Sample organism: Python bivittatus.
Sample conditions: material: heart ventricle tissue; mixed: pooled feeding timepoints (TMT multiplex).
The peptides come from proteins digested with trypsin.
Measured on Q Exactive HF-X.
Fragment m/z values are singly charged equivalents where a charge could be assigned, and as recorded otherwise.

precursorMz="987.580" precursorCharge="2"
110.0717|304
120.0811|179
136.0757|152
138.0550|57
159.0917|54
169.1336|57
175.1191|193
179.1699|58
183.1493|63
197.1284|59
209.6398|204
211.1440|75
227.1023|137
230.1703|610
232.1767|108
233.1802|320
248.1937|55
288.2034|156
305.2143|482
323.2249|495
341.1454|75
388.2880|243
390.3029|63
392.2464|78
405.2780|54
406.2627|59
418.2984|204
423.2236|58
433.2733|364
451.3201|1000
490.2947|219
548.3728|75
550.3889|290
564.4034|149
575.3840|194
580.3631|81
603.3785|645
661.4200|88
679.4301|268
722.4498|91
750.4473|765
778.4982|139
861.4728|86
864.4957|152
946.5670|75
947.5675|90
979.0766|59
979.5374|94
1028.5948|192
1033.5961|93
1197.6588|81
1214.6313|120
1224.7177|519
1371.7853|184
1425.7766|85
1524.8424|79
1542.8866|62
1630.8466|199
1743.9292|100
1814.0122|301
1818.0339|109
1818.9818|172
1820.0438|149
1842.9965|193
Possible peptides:
* [+304.2071]-QGIFPVSYVEVK[+304.2071] (secure)
Formula: C81[13C]14H150N16[15N]4O24
Theoretical neutral mass: 1973.1483 Da
Cleavages seen: 10 of 11
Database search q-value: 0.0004
Precursor neutral mass: 1973.145 Da
Ions assigned:
110.0717|304 [?]
120.0811|179 [imm F]
136.0757|152 [imm Y]
138.0550|57 [?]
159.0917|54 [?]
169.1336|57 [internal PV-CO]
175.1191|193 [?]
179.1699|58 [?]
183.1493|63 [?]
197.1284|59 [internal PV]
209.6398|204 [?]
211.1440|75 [?]
227.1023|137 [?]
230.1703|610 [?]
232.1767|108 [?]
233.1802|320 [?]
248.1937|55 [?]
288.2034|156 [?]
305.2143|482 [whole tag]
323.2249|495 [?]
341.1454|75 [?]
388.2880|243 [?]
390.3029|63 [?]
392.2464|78 [?]
405.2780|54 [a1]
406.2627|59 [?]
418.2984|204 [?]
423.2236|58 [?]
433.2733|364 [b1]
451.3201|1000 [y1]
490.2947|219 [b2]
548.3728|75 [?]
550.3889|290 [y2]
564.4034|149 [?]
575.3840|194 [a3]
580.3631|81 [?]
603.3785|645 [b3]
661.4200|88 [y3-H2O]
679.4301|268 [y3]
722.4498|91 [a4]
750.4473|765 [b4]
778.4982|139 [y4]
861.4728|86 [?]
864.4957|152 [?]
946.5670|75 [b6]
947.5675|90 [b6 M+1]
979.0766|59 [parent-NH3^2]
979.5374|94 [?]
1028.5948|192 [y6]
1033.5961|93 [b7]
1197.6588|81 [?]
1214.6313|120 [?]
1224.7177|519 [y8]
1371.7853|184 [y9]
1425.7766|85 [?]
1524.8424|79 [?]
1542.8866|62 [?]
1630.8466|199 [?]
1743.9292|100 [?]
1814.0122|301 [?]
1818.0339|109 [?]
1818.9818|172 [?]
1820.0438|149 [?]
1842.9965|193 [?]